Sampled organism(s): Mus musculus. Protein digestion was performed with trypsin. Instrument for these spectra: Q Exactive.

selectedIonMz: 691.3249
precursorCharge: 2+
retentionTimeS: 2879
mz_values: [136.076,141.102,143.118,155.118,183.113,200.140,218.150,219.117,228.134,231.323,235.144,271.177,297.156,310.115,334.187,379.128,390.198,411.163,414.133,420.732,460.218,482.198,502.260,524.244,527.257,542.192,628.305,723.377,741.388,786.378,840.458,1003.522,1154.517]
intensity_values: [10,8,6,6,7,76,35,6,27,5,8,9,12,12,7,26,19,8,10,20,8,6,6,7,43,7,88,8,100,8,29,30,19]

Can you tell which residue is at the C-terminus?
The residue is lysine (K).

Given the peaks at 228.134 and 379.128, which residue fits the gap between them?
Gap 150.994: cysteine (C) with trioxidation, residue mass 150.994.

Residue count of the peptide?
Number of residues: 12.

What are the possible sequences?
{"NIC(triox)YVITHGDAK": "strong, 90%"}

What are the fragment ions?
741.388 -> y7, 628.305 -> y6, 200.140 -> a2, 527.257 -> y5, 218.150 -> y2, 1003.522 -> y9, 840.458 -> y8, 228.134 -> b2, 379.128 -> b3, 420.732 -> y8²⁺, 390.198 -> y4, 1154.517 -> y10, 310.115 -> HGD internal, 136.076 -> Y immonium, 414.133 -> C(triox)YV internal, 411.163 -> THGD internal, 723.377 -> y7-H2O, 542.192 -> b4, 502.260 -> y9²⁺

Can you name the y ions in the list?
y2, y4, y5, y6, y7, y8, y9 and y10.

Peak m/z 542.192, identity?
That peak, m/z 542.192, is b4: the first 4 residues (NICY), charge 1+.